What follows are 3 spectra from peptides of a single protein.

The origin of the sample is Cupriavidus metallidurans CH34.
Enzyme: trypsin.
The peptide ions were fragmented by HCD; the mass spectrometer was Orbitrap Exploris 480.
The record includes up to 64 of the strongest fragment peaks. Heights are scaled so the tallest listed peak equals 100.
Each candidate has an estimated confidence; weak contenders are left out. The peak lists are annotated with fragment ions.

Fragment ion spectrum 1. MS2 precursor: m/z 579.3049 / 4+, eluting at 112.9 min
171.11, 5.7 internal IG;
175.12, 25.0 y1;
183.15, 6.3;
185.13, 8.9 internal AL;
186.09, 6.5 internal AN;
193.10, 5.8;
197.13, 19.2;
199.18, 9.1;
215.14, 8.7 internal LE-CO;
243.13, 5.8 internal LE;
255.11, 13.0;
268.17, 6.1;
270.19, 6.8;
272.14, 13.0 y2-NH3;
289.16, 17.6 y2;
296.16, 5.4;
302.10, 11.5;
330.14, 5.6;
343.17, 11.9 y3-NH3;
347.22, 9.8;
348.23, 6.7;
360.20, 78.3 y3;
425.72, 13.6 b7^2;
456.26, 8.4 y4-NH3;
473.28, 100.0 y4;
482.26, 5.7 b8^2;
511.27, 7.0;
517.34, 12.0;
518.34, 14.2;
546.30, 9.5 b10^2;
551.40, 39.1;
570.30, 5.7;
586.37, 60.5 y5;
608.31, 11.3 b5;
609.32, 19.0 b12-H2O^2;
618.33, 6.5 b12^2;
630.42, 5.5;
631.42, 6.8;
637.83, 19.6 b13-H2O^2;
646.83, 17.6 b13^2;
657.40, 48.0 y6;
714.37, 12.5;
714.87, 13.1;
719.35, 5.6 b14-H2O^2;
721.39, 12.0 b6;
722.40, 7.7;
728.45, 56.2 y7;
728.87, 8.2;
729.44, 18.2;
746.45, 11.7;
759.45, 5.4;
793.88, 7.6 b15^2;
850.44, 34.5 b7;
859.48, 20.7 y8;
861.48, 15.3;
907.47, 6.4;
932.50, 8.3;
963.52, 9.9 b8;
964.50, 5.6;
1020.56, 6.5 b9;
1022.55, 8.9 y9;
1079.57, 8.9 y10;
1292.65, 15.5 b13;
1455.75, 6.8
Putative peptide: KHENVLEIGAGSGYMAALLANR - confident

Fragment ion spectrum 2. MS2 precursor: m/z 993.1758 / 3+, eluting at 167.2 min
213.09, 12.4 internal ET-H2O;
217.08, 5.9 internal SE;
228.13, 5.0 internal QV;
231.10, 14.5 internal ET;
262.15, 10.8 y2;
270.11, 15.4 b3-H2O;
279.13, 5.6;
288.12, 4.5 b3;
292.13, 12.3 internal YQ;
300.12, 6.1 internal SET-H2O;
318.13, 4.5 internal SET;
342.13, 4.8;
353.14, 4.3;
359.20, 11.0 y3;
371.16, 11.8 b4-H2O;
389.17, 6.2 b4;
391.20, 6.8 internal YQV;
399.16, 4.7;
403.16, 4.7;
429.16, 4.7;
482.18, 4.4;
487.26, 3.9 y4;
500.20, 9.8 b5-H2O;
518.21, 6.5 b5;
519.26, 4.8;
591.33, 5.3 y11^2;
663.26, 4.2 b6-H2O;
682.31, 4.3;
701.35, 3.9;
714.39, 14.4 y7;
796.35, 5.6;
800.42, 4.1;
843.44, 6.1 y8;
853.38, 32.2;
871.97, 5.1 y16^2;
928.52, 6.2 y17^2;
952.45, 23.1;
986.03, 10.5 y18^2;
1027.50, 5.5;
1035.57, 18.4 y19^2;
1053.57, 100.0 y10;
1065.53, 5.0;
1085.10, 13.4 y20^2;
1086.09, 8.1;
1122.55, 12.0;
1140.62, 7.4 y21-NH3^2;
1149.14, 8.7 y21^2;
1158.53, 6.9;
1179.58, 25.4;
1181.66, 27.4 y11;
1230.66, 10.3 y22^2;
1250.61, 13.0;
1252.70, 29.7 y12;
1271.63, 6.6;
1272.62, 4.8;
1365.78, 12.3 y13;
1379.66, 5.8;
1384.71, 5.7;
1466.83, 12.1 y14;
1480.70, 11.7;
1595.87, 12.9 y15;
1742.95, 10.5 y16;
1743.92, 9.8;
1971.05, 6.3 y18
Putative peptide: ASETEYQVVDLFETLAKPLEGAVQPSR - confident

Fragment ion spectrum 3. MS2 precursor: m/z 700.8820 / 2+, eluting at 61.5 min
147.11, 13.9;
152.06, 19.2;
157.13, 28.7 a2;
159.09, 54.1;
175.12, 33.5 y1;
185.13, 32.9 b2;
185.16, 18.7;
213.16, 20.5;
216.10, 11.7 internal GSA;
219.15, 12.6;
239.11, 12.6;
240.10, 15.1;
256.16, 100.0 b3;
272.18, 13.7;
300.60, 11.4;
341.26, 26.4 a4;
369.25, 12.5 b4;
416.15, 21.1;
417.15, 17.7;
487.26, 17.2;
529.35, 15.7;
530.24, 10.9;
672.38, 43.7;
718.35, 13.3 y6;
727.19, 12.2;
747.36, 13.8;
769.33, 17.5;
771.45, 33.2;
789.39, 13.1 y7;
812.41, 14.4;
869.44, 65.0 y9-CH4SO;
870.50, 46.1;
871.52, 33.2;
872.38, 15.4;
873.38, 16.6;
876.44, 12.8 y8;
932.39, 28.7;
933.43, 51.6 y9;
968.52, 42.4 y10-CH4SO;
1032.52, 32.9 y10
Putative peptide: IAAIVGSAPVM[Oxidation]EAR - confident

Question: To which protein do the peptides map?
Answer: Protein-L-isoaspartate O-methyltransferase (pcm, Q1LJU4).

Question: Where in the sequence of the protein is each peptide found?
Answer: KHENVLEIGAGSGYMAALLANR (77-98), IAAIVGSAPVMEAR (170-183), ASETEYQVVDLFETLAKPLEGAVQPSR (188-214).

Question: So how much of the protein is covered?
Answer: Residue count: 63 covered of 217 total (29%).